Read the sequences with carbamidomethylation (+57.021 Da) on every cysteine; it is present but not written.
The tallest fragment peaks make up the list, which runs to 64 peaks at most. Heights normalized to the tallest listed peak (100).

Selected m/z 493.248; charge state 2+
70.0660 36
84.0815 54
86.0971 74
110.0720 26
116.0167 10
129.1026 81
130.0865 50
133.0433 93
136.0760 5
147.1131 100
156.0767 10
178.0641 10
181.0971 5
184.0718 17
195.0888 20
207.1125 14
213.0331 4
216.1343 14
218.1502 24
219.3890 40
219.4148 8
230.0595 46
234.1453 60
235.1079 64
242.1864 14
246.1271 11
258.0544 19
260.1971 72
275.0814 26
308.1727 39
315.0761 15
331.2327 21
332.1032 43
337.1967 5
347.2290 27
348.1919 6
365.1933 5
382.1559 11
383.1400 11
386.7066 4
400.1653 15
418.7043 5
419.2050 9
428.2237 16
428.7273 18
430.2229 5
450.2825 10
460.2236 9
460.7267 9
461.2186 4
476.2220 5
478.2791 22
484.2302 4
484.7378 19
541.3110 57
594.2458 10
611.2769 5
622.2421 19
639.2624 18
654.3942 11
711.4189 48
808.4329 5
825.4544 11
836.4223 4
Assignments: 147.1131 = y(1); 234.1453 = y(2); 347.2290 = y(3); 541.3110 = y(5); 654.3942 = y(6); 711.4189 = y(7); 825.4544 = y(8); 275.0814 = b(2); 332.1032 = b(3); 639.2624 = b(6); 129.1026 = y(1)-H2O; 130.0865 = y(1)-NH3; 216.1343 = y(2)-H2O; 808.4329 = y(8)-NH3; 258.0544 = b(2)-NH3; 315.0761 = b(3)-NH3; 622.2421 = b(6)-NH3; 133.0433 = a(1); 611.2769 = a(6); 484.7378 = precursor-NH3^2+; 195.0888 = GH internal; 308.1727 = IGH internal; 365.1933 = GIGH internal; 84.0815 = immonium K-NH3; 86.0971 = immonium L/I; 110.0720 = immonium H
Matches:
1. CNGIGHISK, probability 99%
Elemental formula: C40H68N14O13S
Matched intensity: 61%
Backbone bonds with an ion: 7 of 8
Protein's organism: Drosophila melanogaster
Residues whose order the peaks leave open: G5-H6

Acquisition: In terms of species, the sample is from Drosophila melanogaster. Recorded for this sample: material: flight muscle. The peptides result from digestion with trypsin. Peptides were fragmented with HCD and the spectra were recorded on Q Exactive HF.